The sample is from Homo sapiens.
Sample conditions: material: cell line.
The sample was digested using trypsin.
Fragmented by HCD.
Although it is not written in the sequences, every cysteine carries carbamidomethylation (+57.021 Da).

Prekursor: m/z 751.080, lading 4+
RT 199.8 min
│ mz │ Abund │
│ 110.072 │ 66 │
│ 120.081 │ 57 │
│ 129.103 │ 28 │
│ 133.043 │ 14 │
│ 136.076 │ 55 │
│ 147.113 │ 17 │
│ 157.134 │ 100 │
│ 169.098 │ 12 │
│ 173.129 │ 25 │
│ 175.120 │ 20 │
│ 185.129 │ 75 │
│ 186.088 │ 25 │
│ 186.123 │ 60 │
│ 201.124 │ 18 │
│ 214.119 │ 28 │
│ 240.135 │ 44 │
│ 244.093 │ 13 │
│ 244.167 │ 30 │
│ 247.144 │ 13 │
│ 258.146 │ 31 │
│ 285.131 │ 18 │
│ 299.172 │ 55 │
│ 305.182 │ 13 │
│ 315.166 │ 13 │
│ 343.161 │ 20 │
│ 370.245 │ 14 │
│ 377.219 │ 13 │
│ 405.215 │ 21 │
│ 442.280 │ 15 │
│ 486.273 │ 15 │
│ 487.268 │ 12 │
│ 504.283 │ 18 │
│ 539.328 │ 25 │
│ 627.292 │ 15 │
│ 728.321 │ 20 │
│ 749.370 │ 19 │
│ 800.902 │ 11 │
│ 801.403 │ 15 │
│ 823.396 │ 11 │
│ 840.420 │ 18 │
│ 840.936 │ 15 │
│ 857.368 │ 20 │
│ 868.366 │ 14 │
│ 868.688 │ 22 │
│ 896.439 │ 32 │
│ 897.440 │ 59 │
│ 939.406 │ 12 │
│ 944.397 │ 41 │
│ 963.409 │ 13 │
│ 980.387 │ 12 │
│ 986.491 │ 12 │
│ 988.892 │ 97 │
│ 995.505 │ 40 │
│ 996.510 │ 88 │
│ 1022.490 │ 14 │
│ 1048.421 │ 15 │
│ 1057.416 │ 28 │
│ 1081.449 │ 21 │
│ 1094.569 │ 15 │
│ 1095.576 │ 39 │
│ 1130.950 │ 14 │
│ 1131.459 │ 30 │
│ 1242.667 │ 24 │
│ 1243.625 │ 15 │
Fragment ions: 175.12 y1; 728.32 y6; 857.37 y7; 944.40 y8; 1081.45 y9; 988.89 y16++; 1057.42 y17++; 1130.95 y18++; 868.37 y21+++; 939.41 y23+++; 185.13 b2; 299.17 b3; 980.39 y16-NH3++; 1048.42 y17-H2O++; 157.13 a2; 186.09 internal AN; 186.12 internal NV-CO; 214.12 internal NV; 244.09 internal EN; 247.14 internal VF; 343.16 internal NVE; 110.07 immonium H; 120.08 immonium F; 133.04 immonium C(cam); 136.08 immonium Y; 1131.46 y18++ isotope
Possible identities:
#1 LANVENVFHPVECSYCHSESMMGFR as its M+1 isotope [90%]
Modifications: only the fixed ones | Theoretical neutral mass: 2999.2823 Da | Cleavages seen: 11 of 24 | Source protein: Dystrobrevin alpha (DTNA, Q9Y4J8) | Location: 231-255 | Observed mass: 3000.291 Da (M+1 peak) | Order not shown by the fragments: L1-A2, E5-V7, P10-C16, S20-F24